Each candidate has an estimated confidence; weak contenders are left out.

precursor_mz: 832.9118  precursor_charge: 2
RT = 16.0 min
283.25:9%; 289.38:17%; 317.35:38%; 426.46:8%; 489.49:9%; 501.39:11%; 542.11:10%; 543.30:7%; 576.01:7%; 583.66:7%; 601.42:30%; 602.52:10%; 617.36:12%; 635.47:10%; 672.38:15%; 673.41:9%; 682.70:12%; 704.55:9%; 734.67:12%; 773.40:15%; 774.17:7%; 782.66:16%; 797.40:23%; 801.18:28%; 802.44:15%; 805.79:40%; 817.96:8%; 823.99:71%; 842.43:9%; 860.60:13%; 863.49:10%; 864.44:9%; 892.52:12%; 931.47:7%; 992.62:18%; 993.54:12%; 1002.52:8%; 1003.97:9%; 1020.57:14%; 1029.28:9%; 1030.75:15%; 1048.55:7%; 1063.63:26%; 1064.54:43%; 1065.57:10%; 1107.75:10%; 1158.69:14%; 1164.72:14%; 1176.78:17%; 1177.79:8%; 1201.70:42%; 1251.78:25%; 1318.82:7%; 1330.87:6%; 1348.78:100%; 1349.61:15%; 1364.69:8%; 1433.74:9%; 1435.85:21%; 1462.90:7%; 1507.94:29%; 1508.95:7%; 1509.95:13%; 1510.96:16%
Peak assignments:
289.38  a1
317.35  b1
489.49  y4
501.39  b3
617.36  y6
704.55  y7
773.40  b6
805.79  y8
823.99  p-18(2+)
842.43  b7-18
860.60  b7
892.52  y9
1002.52  y10-18
1020.57  y10
1030.75  b9-18
1048.55  b9
1107.75  y11
1158.69  b11-18
1164.72  y12
1176.78  b11
1177.79  b11 iso1
1251.78  y13
1330.87  y14-18
1348.78  y14
1349.61  y14 iso1
1462.90  a14
Best hit: [+229.1629]-SPSGSQSTSGAWGAR (prob. 99%)
Chemical formula: C66[13C]4H110N21[15N]O25 | Calculated mass: 1663.8117 Da | Error: -1.6 ppm | Intensity explained: 49% | Cleavages seen: 10 of 14 | From protein: Cardiac-enriched FHL2-interacting protein (CEFIP, D3Z1D3) | Species: Mus musculus

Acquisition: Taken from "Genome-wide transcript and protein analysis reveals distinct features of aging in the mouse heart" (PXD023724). The sample analysed here came from Mus musculus. Experimental condition: strain: Diversity Outbred; material: heart; mixed in run: 10 mice of ages 6, 12 and 18 months, both sexes. The digestion used trypsin. Spectra were recorded on Orbitrap Fusion using CID fragmentation. Low-resolution MS/MS; allow 0.5 m/z on fragment masses.